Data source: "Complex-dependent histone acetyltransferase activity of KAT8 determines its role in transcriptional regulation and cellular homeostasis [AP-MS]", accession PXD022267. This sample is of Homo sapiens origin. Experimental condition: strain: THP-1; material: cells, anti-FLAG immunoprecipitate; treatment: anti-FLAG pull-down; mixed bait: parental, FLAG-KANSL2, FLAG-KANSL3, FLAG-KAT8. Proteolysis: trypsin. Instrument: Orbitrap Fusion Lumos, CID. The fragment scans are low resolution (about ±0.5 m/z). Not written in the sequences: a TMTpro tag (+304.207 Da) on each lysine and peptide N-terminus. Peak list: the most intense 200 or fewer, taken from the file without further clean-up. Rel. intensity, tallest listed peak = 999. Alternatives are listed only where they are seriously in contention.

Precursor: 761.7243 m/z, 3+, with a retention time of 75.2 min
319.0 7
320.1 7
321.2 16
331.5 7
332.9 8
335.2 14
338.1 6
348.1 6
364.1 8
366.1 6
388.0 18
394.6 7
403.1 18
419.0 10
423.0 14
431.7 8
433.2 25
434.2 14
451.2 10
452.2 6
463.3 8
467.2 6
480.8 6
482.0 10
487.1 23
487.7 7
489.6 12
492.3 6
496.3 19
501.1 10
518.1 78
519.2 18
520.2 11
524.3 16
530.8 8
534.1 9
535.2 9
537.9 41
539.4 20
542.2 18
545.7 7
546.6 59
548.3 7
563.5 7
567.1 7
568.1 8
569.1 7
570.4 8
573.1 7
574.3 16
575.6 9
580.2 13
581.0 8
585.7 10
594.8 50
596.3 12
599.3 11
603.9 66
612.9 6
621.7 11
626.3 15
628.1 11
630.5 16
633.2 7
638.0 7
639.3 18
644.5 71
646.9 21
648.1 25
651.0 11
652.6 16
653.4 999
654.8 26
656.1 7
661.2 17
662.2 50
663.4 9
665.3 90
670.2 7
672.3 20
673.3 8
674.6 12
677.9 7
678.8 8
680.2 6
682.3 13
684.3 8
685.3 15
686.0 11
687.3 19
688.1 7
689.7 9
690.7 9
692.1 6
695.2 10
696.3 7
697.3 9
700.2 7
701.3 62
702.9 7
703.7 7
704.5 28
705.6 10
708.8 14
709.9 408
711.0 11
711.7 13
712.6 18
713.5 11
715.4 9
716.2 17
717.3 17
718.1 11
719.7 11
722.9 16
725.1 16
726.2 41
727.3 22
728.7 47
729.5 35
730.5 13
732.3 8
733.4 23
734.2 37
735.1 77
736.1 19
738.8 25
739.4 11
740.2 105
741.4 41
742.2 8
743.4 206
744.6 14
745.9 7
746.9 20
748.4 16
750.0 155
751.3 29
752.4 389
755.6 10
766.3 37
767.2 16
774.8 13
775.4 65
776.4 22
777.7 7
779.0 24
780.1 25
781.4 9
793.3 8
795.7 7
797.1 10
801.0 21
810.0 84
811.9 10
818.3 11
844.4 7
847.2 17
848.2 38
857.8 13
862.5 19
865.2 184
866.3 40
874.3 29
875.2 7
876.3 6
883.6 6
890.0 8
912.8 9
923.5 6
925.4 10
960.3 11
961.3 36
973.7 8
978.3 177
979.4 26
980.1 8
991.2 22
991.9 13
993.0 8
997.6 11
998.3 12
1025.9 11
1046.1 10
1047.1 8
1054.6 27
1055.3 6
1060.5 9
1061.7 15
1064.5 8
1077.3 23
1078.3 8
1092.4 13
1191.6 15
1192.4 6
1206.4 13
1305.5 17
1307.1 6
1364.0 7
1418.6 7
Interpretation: QTQISETNVILSM(+15.99)DNNR
Reliability: near certain, 99%
Not ruled out: -
Modified residues: oxidation on M13
Precursor error: +0.6 ppm
Share of listed intensity explained: 53%
Backbone bonds with an ion: 10 of 16
From protein: Keratin, type II cytoskeletal 1 (KRT1, P04264)
Species: Homo sapiens
Precursor neutral mass: 2282.151 Da
Fragment annotation: 653.4: b9++, 709.9: b10++, 752.4: y6, 865.2: y7, 978.3: y8, 665.3: y5, 810.0: b12++, 518.1: y4, 735.1: y6-NH3, 603.9: b8++, 775.4: b4, 594.8: b8-H2O++, 662.2: b3, 866.3: y7 isotope, 848.2: y7-NH3, 734.2: y6-H2O, 766.3: b11++, 979.4: y8 isotope, 433.2: b1, 648.1: y5-NH3, 1077.3: y9, 776.4: b4 isotope, 801.0: b12-H2O++, 646.9: y11++, 736.1: y6-NH3 isotope, 519.2: y4 isotope, 663.4: b3 isotope, 1078.3: y9 isotope